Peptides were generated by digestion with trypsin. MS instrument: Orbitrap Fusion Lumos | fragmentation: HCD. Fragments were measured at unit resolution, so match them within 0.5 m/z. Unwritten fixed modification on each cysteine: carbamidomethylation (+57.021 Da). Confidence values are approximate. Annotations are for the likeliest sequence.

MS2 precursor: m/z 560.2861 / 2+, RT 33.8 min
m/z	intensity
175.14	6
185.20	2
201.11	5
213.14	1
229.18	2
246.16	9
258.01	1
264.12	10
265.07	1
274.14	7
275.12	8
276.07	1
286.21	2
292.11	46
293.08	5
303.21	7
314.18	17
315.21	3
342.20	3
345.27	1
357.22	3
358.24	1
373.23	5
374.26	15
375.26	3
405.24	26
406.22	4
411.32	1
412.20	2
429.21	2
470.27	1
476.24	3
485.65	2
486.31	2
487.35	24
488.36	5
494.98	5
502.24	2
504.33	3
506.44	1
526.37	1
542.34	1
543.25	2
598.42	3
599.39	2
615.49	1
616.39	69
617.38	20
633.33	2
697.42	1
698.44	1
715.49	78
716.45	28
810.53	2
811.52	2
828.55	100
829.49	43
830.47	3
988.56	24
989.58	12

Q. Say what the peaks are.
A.
mz,ion
175.14,y1
246.16,y2
303.21,y3
374.26,y4
487.35,y5
616.39,y6
715.49,y7
828.55,y8
988.56,y9
494.98,y9++
292.11,b2
405.24,b3
504.33,b4
633.33,b5
229.18,y2-NH3
357.22,y4-NH3
598.42,y6-H2O
274.14,b2-H2O
275.12,b2-NH3
264.12,a2
476.24,a4
375.26,y4 isotope
406.22,b3 isotope
488.36,y5 isotope
617.38,y6 isotope
716.45,y7 isotope
829.49,y8 isotope
989.58,y9 isotope

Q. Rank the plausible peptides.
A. MCLVEIAGAR - 99%

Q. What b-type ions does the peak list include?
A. b2, b3, b4 and b5.

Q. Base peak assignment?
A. The peak at m/z 828.55 is y8: the last 8 residues (LVEIAGAR), charge 1+.

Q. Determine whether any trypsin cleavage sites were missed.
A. There are none.